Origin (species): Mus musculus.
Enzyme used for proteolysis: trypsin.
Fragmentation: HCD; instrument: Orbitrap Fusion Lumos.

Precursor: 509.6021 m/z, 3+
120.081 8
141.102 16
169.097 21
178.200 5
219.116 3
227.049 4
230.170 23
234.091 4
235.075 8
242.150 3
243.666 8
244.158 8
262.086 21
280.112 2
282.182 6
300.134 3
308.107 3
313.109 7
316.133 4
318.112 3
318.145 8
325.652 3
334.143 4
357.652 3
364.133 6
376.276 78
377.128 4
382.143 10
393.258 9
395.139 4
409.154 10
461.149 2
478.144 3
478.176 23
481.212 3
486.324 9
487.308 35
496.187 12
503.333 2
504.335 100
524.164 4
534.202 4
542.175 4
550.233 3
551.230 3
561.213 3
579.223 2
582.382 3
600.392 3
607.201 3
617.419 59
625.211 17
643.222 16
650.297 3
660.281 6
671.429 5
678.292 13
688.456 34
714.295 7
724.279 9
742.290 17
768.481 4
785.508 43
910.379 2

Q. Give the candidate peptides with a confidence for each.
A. TC[Carbamidomethyl]FSM[Oxidation]VPALQK[TMT6plex], near certain

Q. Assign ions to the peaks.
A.
120.081 imm(F)
141.102 internal PA-CO
169.097 internal PA
230.170 cleaved tag
234.091 a2
235.075 internal SM[Oxidation]
242.150 internal LQ
244.158 y2-NH3^2
262.086 b2
280.112 internal C[Carbamidomethyl]F-CO
282.182 internal PAL
308.107 internal C[Carbamidomethyl]F
316.133 internal SM[Oxidation]V-H2O
334.143 internal SM[Oxidation]V
364.133 internal FSM[Oxidation]-H2O
376.276 y1
377.128 internal C[Carbamidomethyl]FS-H2O
382.143 internal FSM[Oxidation]
393.258 y5^2
395.139 internal C[Carbamidomethyl]FS
409.154 b3
478.176 b4-H2O
481.212 internal FSM[Oxidation]V
486.324 y2-H2O
487.308 y2-NH3
496.187 b4
504.335 y2
542.175 internal C[Carbamidomethyl]FSM[Oxidation]
579.223 b5-CH4SO
600.392 y3-NH3
617.419 y3
625.211 b5-H2O
643.222 b5
671.429 y4-NH3
678.292 b6-CH4SO
688.456 y4
714.295 a6
724.279 b6-H2O
742.290 b6
768.481 y5-NH3
785.508 y5
910.379 b8

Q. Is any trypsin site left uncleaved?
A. Count: 0.